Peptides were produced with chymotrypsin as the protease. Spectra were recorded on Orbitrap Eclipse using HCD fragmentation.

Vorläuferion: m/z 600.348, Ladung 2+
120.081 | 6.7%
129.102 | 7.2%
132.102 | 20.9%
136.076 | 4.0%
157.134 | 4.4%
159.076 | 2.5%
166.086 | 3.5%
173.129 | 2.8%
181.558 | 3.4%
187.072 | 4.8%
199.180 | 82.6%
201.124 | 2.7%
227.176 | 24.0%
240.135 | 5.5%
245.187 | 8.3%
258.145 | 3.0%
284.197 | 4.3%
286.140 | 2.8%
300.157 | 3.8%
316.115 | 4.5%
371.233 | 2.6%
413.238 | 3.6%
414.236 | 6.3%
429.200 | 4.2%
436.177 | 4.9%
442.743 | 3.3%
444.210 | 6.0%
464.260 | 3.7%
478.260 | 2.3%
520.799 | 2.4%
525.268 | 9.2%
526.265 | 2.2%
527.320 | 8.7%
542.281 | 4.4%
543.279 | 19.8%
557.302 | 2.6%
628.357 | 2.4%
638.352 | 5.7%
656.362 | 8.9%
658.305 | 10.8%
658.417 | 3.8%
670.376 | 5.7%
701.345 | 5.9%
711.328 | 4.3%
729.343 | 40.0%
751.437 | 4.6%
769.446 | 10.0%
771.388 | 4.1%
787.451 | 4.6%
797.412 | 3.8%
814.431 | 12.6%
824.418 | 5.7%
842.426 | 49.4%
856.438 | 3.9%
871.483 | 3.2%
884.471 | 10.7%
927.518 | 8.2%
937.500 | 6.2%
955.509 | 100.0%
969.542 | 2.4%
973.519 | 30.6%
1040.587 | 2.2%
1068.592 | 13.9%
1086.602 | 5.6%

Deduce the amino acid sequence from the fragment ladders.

Since the precursor at m/z 600.348 has charge 2+, its neutral mass is 1198.681 Da.

y ladder, starting at 19.018 for water plus a proton, read from the C-terminus:
y1 132.102: +113.084 = L/I
y2 245.187: +113.085 = L/I
y(n) 658.417: +413.230 = a gap that this step does not resolve
y(n) 787.451: +129.034 = E
y(n) 973.519: +186.068 = a gap, perhaps W, or A + D, or E + G
y(n) 1086.602: +113.083 = L/I
MH+ minus the last y ion: 113.09 = L/I

b-ion ladder, read starting at the N-terminus, from a single proton (1.007):
b2 227.176: +226.169 = possibly L/I + L/I
b3 284.197: +57.021 = G
b4 413.238: +129.041 = E
b5 542.281: +129.043 = E
b6 670.376: +128.095 = K
b7 769.446: +99.070 = V
b8 884.471: +115.025 = D
b9 955.509: +71.038 = A
b10 1068.592: +113.083 = L/I
Last b -> MH+ - H2O (whole peptide): 113.09 = L/I

The peptide comes out as LLGEEKVDAIL, calculated mass 1198.681 Da. Caveat: nothing in these steps tells L from I.

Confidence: 99%
Assigned peaks:
132.102	y1
245.187	y2
658.417	y6
787.451	y7
973.519	y9
1086.602	y10
227.176	b2
284.197	b3
413.238	b4
542.281	b5
670.376	b6
769.446	b7
884.471	b8
442.743	b8++
955.509	b9
478.260	b9++
1068.592	b10
751.437	b7-H2O
937.500	b9-H2O
199.180	a2
927.518	a9
159.076	GE-CO internal
187.072	GE internal
240.135	EK-H2O internal
258.145	EK internal
286.140	VDA internal
300.157	LGE internal
316.115	GEE internal
414.236	KVDA internal
429.200	LGEE internal
444.210	GEEK internal